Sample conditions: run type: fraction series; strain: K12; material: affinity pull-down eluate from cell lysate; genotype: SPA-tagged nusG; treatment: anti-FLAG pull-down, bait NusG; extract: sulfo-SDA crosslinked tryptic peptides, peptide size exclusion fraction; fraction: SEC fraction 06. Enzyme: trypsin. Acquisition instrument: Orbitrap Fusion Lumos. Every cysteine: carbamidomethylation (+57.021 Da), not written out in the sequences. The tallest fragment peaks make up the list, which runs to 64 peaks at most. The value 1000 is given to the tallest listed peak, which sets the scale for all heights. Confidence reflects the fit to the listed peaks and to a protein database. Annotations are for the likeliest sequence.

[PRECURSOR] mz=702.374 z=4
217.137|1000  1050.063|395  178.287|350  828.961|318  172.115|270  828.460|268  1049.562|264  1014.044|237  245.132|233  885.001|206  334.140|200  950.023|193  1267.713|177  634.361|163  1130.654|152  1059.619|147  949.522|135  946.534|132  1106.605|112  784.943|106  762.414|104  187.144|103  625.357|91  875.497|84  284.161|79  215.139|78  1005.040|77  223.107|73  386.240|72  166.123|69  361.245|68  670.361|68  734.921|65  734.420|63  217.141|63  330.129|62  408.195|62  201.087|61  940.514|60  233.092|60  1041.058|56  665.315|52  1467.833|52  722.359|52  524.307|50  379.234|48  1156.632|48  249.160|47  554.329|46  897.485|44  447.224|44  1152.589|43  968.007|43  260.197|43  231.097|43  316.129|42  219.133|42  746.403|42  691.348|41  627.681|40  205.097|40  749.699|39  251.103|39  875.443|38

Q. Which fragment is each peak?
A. 187.144 int. TL-CO, 201.087 int. AE, 215.139 int. TL, 217.137 a(2), 223.107 int. YS-CO, 233.092 int. YS-H2O, 245.132 b(2), 251.103 int. YS, 260.197 y(2), 330.129 int. AEE, 361.245 y(3), 408.195 b(3), 524.307 y(4), 625.357 y(5), 634.361 y(11) 2+, 691.348 b(6)-H2O, 734.420 y(13) 2+, 734.921 y(13) 2+ iso1, 762.414 y(6), 784.943 y(14) 2+, 828.460 y(15) 2+, 828.961 y(15) 2+ iso1, 875.497 y(7), 885.001 y(16) 2+, 940.514 y(17)-H2O 2+, 946.534 y(8), 949.522 y(17) 2+, 950.023 y(17) 2+ iso1, 1005.040 y(18)-H2O 2+, 1014.044 y(18) 2+, 1041.058 y(19)-NH3 2+, 1049.562 y(19) 2+, 1050.063 y(19) 2+ iso1, 1059.619 y(9), 1130.654 y(10), 1156.632 y(21) 2+, 1267.713 y(11), 1467.833 y(13)

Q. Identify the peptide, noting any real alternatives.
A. MIYSTLAEELSTTVHALALHTYTIK
Reliability: 99%

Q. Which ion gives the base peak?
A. m/z 217.137 represents a(2), namely the first 2 residues (MI), charge 1+, minus CO.

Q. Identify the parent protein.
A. DNA-binding transcriptional regulator BolA (bolA, P0ABE2), residues 59 to 83.

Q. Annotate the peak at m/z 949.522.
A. The peak at m/z 949.522 is assigned to y(17) 2+, which represents the last 17 residues (ELSTTVHALALHTYTIK), charge 2+.

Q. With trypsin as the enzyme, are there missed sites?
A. No, none.